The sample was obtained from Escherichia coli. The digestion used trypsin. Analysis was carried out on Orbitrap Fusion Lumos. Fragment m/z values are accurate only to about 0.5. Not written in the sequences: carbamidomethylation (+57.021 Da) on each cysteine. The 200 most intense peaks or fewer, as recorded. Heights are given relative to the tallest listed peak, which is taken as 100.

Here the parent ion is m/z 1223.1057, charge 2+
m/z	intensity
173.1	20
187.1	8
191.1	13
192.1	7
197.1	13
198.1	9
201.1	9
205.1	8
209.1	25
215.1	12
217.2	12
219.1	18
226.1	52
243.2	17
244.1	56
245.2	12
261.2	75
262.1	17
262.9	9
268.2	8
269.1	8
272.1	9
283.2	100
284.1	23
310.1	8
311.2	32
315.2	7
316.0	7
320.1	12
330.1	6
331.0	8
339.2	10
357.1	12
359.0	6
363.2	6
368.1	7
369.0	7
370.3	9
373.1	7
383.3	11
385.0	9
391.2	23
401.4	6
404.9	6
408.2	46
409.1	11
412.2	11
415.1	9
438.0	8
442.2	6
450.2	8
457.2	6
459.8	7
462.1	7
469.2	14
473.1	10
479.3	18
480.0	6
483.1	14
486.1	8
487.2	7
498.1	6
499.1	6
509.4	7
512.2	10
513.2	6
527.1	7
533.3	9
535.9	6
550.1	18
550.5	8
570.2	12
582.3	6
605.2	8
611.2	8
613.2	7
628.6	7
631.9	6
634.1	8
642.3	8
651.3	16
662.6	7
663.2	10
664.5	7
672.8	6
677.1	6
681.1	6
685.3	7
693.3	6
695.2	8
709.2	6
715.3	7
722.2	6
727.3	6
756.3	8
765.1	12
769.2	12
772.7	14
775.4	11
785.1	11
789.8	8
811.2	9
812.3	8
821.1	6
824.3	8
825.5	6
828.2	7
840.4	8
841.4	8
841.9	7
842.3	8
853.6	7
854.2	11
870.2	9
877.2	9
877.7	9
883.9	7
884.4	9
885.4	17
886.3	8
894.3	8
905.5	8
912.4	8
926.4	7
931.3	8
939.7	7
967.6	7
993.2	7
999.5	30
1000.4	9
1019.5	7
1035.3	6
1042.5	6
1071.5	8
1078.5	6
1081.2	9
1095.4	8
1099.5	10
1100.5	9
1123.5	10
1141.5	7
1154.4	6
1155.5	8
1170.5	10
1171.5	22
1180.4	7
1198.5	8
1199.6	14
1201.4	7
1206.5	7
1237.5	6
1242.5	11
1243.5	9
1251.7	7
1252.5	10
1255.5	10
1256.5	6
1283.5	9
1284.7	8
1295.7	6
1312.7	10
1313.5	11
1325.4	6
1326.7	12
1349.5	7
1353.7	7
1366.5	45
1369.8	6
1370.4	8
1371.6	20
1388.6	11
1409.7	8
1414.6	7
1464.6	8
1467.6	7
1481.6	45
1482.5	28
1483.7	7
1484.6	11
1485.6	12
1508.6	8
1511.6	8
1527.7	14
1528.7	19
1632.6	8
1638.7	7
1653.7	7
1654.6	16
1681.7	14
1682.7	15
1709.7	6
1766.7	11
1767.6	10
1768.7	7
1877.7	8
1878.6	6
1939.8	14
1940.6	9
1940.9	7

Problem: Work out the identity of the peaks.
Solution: y2 +NK (261.2), y3 +F (408.2), y4 +A (479.3), y5 +A (550.1), y6 +T (651.3), b2 +YF (311.2), b3 +G (368.1), b4 +D (483.1), b9 (854.2), b10 +L (967.6), b11 +R (1123.5), b12 +K (1251.7), b13 +D (1366.5), b14 +D (1481.6), b16 +AE (1681.7), y2-H2O (243.2), y2-NH3 (244.1), y3-NH3 (391.2), y4-NH3 (462.1), y5-NH3 (533.3), b13-NH3 (1349.5), b14-NH3 (1464.6), a2 (283.2), a5 (512.2), a6 (613.2), y3 isotope (409.1), b14 isotope (1482.5), b16 isotope (1682.7)

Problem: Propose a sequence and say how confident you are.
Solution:
- YFGDGTGVGLRKDDAELTAAFNK (confidence 99%)

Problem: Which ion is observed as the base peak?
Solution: The peak at m/z 283.2 is the ion a2, which here means the first 2 residues (YF), charge 1+, minus CO.

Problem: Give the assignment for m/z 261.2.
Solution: It is y2 at m/z 261.2: the last 2 residues (NK), charge 1+.

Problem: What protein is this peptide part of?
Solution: Lysine/arginine/ornithine-binding periplasmic protein (argT, P09551), residues 212 to 234.